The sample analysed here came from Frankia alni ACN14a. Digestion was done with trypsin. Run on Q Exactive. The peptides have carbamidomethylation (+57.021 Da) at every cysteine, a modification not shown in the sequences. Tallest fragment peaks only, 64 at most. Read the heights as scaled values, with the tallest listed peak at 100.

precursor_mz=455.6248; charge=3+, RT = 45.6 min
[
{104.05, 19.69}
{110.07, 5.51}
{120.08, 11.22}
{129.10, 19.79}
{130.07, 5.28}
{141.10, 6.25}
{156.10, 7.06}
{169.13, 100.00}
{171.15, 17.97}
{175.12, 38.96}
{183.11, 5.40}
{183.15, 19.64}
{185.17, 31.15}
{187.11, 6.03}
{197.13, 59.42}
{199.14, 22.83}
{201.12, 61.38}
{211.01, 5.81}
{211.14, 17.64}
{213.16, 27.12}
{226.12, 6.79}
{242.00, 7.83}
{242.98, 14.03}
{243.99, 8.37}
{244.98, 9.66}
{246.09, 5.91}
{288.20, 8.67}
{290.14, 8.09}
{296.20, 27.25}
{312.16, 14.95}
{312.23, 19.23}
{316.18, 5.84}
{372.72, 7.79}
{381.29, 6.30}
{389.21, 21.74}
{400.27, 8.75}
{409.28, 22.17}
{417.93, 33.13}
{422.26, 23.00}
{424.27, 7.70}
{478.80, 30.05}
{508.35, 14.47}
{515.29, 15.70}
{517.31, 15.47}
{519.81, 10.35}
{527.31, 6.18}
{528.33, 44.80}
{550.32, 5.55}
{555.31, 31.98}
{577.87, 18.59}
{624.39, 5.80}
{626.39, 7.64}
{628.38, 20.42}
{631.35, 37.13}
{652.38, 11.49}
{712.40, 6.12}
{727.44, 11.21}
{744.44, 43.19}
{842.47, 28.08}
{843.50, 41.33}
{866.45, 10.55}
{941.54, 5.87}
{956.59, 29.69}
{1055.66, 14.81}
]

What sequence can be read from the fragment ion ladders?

Neutral mass 1363.853 Da (precursor m/z 455.6248, 3+).

From a start of water plus a proton (19.018), the y ions read from the C-terminal end:
y1 175.12: +156.10 = R
y2 290.14: +115.02 = D
y3 389.21: +99.07 = V
y4 517.31: +128.10 = K
y5 631.35: +114.04 = N
y6 744.44: +113.09 = L/I
y7 843.50: +99.06 = V
y8 956.59: +113.09 = L/I
y9 1055.66: +99.07 = V
Spacing between the final y ion and MH+: 309.20 = a gap, left open

For the b series, read from the N-terminus and start from a proton (1.007):
b2 211.14: +210.13 = possibly L/I + P (order not shown)
b4 409.28: +198.14 = a mass that would fit V + V

b 211.14 plus y 1055.66 differs from the neutral mass plus two protons by 99.07 = V

Partial sequence: <gap 210.13>VVLVLNKVDR. Read L as L or I.

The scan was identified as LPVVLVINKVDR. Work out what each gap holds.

LP weighs 210.137, for the gap of 210.13.
Peptide mass: 1363.855 Da (calculated).

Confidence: confident
Peaks accounted for:
mz,ion
175.12,y1
183.15,a2
211.14,b2
290.14,y2
296.20,internal-PVV
312.23,internal-VVL
316.18,y5^2+
372.72,y6^2+
381.29,a4
389.21,y3
409.28,b4
417.93,y11^3+
422.26,y7^2+
478.80,y8^2+
508.35,internal-PVVLV
517.31,y4
528.33,y9^2+
577.87,y10^2+
626.39,y11^2+
631.35,y5
744.44,y6
843.50,y7
956.59,y8
1055.66,y9